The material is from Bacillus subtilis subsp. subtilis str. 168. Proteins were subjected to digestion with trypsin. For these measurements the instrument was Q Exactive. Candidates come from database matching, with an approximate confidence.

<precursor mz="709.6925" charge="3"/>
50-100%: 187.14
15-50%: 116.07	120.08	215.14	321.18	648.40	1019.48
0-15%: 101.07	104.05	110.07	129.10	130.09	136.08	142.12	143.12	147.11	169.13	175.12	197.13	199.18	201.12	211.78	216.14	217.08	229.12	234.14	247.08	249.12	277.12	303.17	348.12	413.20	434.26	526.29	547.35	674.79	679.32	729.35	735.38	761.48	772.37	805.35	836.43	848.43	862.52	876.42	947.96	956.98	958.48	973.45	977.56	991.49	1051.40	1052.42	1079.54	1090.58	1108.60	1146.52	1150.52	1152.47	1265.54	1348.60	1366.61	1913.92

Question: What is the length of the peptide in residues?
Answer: Peptide length = 18 residues.

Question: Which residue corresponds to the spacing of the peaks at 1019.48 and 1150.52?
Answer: It works out to 131.04, which fits methionine (M) (residue mass 131.04).

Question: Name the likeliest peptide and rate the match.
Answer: TLEDRNFE[+14.0157]MDTLTLLSSK
Confidence: 90%

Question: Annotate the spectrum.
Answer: 104.05: Imm-M; 120.08: Imm-F; 129.10: y1-H2O+; 130.09: y1-NH3+; 147.11: y1+; 187.14: a2+; 197.13: b2-H2O+; 201.12: int LS; 215.14: b2+; 216.14: y2-H2O+; 217.08: int DT; 234.14: y2+; 247.08: int MD; 303.17: y3-H2O+; 321.18: y3+; 348.12: int MDT; 434.26: y4+; 547.35: y5+; 648.40: y6+; 674.79: b11-H2O++; 729.35: b6+; 761.48: y7+; 848.43: a7+; 862.52: y8+; 876.42: b7+; 947.96: y16-H2O++; 956.98: y16++; 977.56: y9+; 991.49: a8+; 1019.48: b8+; 1090.58: y10-H2O+; 1108.60: y10+; 1150.52: b9+; 1265.54: b10+; 1348.60: b11-H2O+; 1366.61: b11+

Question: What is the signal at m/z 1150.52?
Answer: The peak at m/z 1150.52 is b9+: the first 9 residues (TLEDRNFEM), charge 1+.